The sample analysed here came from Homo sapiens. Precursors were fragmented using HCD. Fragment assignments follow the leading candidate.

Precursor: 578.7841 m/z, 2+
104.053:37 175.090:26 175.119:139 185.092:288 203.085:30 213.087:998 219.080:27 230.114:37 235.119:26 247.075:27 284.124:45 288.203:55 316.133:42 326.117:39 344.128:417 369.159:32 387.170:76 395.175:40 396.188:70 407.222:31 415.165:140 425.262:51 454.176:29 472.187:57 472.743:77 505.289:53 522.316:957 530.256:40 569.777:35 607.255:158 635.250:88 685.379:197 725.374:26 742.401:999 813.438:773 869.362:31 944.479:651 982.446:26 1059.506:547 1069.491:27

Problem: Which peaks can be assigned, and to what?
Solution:
| m/z | ion |
|---|---|
| 175.119 | y1 +R |
| 288.203 | y2 +I |
| 425.262 | y3 +H |
| 522.316 | y4 +P |
| 685.379 | y5 +Y |
| 742.401 | y6 +G |
| 813.438 | y7 +A |
| 407.222 | y7++ |
| 944.479 | y8 +M |
| 472.743 | y8++ |
| 1059.506 | y9 +D |
| 530.256 | y9++ |
| 213.087 | b2 +PD |
| 344.128 | b3 +M |
| 415.165 | b4 +A |
| 472.187 | b5 +G |
| 635.250 | b6 +Y |
| 869.362 | b8 +PH |
| 982.446 | b9 +I |
| 505.289 | y4-NH3 |
| 725.374 | y6-NH3 |
| 326.117 | b3-H2O |
| 454.176 | b5-H2O |
| 185.092 | a2 |
| 316.133 | a3 |
| 387.170 | a4 |
| 607.255 | a6 |
| 569.777 | p-H2O++ |
| 175.090 | int(MA-CO) |
| 203.085 | int(MA) |
| 219.080 | int(DM-CO) |
| 235.119 | int(PH) |
| 247.075 | int(DM) |
| 104.053 | imm. M |

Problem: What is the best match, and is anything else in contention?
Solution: PDMAGYPHIR
Match confidence: 99%
Next best: none

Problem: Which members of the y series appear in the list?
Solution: y1, y2, y3, y4, y5, y6, y7, y8 and y9.

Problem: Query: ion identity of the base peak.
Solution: The identity of the m/z 742.401 peak is y6: the last 6 residues (GYPHIR), charge 1+.